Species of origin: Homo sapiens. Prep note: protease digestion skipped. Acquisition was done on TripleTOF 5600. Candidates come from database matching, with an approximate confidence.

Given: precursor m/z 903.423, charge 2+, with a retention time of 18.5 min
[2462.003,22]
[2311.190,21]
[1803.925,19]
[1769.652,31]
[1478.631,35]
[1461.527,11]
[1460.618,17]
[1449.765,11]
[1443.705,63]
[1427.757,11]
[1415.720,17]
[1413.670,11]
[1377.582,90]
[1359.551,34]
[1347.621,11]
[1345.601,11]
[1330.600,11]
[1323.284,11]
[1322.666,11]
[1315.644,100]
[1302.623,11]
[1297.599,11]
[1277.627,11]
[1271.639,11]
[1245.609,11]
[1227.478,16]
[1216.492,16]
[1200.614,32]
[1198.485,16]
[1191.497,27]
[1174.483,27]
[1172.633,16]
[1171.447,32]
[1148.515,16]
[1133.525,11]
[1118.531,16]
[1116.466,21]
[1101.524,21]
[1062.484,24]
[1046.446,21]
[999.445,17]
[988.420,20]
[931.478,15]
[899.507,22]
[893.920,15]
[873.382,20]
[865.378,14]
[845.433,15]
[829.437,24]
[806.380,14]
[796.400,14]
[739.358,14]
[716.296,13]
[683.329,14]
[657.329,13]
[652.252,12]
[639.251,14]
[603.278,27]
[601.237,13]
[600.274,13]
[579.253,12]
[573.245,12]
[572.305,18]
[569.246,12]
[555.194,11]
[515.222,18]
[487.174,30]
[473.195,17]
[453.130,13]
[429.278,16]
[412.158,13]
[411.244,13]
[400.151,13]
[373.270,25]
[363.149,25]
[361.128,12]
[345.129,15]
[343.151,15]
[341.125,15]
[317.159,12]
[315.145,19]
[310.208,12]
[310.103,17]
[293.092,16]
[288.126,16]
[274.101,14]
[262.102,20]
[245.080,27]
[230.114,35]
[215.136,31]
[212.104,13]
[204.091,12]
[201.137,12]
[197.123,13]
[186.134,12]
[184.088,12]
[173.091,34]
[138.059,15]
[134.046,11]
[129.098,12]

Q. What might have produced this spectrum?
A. ITLTWQRDGEDQTQD - 99%

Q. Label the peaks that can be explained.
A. 134.046 [y1]; 245.080 [y2-17]; 262.102 [y2]; 363.149 [y3]; 429.278 [b4]; 473.195 [y4-18]; 899.507 [b7]; 1174.483 [y10-17]; 1191.497 [y10]; 1200.614 [b10]; 1315.644 [b11]; 1359.551 [y11-18]; 1377.582 [y11]; 1443.705 [b12]; 1460.618 [y12-18]; 1478.631 [y12]

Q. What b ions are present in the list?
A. b4, b7, b10, b11 and b12.

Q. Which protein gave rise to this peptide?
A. HLA class I histocompatibility antigen, A alpha chain (HLA-A, P04439), residues 237 to 251; number of other genes with the same peptide: 3.

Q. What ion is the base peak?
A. m/z 1315.644: b11, the first 11 residues (ITLTWQRDGED), charge 1+.

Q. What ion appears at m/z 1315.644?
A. It is b11 at m/z 1315.644: the first 11 residues (ITLTWQRDGED), charge 1+.